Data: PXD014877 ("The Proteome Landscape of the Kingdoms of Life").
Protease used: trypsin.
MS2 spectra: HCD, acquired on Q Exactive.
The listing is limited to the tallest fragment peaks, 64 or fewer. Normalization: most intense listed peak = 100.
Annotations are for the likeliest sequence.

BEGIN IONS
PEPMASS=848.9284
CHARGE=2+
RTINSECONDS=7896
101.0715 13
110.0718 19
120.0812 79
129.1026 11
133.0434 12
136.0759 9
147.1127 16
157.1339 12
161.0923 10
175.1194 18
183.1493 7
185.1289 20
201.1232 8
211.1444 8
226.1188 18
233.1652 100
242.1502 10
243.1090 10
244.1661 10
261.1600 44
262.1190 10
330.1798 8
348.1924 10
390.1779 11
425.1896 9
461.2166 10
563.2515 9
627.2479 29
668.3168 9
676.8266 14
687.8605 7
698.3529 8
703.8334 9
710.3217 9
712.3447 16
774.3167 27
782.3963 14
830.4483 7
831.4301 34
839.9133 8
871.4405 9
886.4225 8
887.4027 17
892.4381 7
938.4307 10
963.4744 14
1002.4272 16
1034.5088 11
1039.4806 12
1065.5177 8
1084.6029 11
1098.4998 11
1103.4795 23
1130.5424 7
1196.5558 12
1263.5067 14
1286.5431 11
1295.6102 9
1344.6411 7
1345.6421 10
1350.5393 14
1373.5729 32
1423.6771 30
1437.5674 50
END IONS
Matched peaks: 161.0923: y2 +AA, 262.1190: b2 +FN, 390.1779: b3 +Q, 461.2166: b4 +A, 782.3963: b7 +IAH, 1065.5177: b10 +PGE, 1196.5558: b11 +M, 676.8266: b13 2+ +VG, 1423.6771: b14 +A, 712.3447: b14 2+, 1034.5088: y11-H2O, 668.3168: b13-NH3 2+, 703.8334: b14-NH3 2+, 242.1502: internal GAL, 101.0715: Imm-Q, 110.0718: Imm-H, 120.0812: Imm-F
Peptide call: FNQAIAHPGEMVGALAA
P(correct): 0.99
Elemental formula: C75H117N21O22S | Calculated monoisotopic mass: 1695.8403 Da | Matched intensity: 27% | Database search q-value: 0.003 | Specificity: one end was not made by the enzyme | Order not fixed by the main ion series: F1-N2, I5-H7, P8-E10, V12-G13